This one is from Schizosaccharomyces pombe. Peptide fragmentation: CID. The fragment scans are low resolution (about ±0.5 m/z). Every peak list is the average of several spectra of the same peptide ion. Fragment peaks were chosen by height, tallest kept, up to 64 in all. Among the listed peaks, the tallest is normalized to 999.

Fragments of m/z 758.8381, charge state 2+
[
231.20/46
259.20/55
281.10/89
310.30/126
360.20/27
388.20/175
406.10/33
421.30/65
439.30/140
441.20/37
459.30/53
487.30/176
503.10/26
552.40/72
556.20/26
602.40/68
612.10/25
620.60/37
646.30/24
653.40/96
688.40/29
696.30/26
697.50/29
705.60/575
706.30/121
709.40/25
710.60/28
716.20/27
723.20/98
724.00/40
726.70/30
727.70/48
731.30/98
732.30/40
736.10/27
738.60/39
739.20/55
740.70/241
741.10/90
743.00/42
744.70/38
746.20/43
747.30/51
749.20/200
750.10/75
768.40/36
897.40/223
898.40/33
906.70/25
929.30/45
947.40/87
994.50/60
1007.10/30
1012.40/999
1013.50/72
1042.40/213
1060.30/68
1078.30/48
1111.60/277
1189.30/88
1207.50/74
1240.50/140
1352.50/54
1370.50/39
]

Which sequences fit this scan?
1. EFEVDEDTLEYK, probability 99%

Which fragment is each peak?
259.20 -> b2-H2O, 310.30 -> y2, 388.20 -> b3-H2O, 406.10 -> b3, 421.30 -> y3-H2O, 439.30 -> y3, 487.30 -> b4-H2O, 552.40 -> y4, 602.40 -> b5-H2O, 653.40 -> y5, 731.30 -> b6-H2O, 732.30 -> b6-H2O M+1, 749.20 -> b6, 768.40 -> y6, 897.40 -> y7, 898.40 -> y7 M+1, 947.40 -> b8-H2O, 994.50 -> y8-H2O, 1012.40 -> y8, 1013.50 -> y8 M+1, 1078.30 -> b9, 1111.60 -> y9, 1207.50 -> b10, 1240.50 -> y10, 1352.50 -> b11-H2O, 1370.50 -> b11

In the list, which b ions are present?
b3, b6, b9, b10 and b11.